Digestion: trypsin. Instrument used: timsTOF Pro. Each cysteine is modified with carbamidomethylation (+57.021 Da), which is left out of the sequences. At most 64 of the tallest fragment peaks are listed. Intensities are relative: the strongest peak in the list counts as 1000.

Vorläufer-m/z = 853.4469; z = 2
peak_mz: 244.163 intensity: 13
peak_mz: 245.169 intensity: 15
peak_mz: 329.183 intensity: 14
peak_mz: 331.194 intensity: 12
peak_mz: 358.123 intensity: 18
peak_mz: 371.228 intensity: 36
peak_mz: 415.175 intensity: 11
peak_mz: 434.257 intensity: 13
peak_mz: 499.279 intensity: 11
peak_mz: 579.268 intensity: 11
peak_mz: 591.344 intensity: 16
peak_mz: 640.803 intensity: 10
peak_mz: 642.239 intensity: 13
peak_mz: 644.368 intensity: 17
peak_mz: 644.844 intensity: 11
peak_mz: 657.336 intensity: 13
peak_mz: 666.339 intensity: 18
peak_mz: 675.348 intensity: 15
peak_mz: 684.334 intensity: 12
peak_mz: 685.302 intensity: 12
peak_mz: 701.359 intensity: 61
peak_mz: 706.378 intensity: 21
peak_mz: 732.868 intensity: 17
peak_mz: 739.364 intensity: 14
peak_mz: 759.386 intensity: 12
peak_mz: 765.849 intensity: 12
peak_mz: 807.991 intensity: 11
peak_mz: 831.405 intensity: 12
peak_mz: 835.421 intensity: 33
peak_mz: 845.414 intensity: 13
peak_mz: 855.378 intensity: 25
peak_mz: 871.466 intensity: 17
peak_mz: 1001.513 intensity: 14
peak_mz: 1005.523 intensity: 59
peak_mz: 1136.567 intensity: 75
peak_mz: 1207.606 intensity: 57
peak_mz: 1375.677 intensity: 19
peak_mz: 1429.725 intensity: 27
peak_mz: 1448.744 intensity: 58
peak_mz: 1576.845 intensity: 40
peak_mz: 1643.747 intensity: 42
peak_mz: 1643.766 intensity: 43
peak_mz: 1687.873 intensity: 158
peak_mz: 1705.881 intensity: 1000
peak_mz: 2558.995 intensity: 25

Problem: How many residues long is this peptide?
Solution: 15 residues.

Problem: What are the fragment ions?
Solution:
* 244.163 = y2
* 331.194 = y3
* 371.228 = b3
* 499.279 = b4
* 591.344 = y5
* 684.334 = b6-NH3
* 701.359 = b6
* 706.378 = y6
* 835.421 = y7
* 871.466 = b8
* 1005.523 = y9
* 1136.567 = y10
* 1207.606 = y11
* 1375.677 = b12
* 1448.744 = y13
* 1576.845 = y14
* 1705.881 = precursor

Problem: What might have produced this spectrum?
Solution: EKLQAMGLEDLFSPK [0.99]

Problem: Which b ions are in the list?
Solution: b3, b4, b6, b8 and b12.

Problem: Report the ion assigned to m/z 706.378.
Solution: m/z 706.378 is labelled y6, which refers to the last 6 residues (DLFSPK), charge 1+.

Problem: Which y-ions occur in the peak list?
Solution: y2, y3, y5, y6, y7, y9, y10, y11, y13 and y14.